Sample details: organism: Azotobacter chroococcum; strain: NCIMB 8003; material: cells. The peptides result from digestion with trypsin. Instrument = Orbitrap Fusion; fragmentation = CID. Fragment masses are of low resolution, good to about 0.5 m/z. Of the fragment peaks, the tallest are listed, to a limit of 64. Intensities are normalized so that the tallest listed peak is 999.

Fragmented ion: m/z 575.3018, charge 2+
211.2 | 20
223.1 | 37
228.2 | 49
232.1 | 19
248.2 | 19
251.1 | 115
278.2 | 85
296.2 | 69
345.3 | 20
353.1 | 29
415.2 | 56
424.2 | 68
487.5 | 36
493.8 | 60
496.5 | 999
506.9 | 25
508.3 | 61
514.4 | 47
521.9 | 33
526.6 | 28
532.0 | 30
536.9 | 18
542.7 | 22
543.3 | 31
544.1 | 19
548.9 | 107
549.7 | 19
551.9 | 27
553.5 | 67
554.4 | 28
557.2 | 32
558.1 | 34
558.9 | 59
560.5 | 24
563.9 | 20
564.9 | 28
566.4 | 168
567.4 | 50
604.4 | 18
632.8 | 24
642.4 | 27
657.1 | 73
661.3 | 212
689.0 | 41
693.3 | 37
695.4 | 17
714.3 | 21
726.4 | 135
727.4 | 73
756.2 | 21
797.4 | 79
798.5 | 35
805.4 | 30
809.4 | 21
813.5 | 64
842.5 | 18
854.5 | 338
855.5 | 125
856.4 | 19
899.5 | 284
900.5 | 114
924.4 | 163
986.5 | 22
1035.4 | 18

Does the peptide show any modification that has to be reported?
No.

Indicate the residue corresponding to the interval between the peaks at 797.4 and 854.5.
gap=57.1; residue=glycine (G); residue mass=57.0

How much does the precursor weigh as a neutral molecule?
1148.589 Da, the result of (m/z minus 1.00728) times 2.

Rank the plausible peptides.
{"SAHGAFAYLGR": 0.99}

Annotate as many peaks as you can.
232.1 -> y2 | 278.2 -> b3-18 | 296.2 -> b3 | 345.3 -> y3 | 353.1 -> b4 | 424.2 -> b5 | 496.5 -> y9^2+ | 508.3 -> y4 | 543.3 -> a6 | 566.4 -> parent-18^2+ | 642.4 -> b7 | 726.4 -> y6 | 727.4 -> y6 13C | 797.4 -> y7 | 798.5 -> y7 13C | 805.4 -> b8 | 854.5 -> y8 | 855.5 -> y8 13C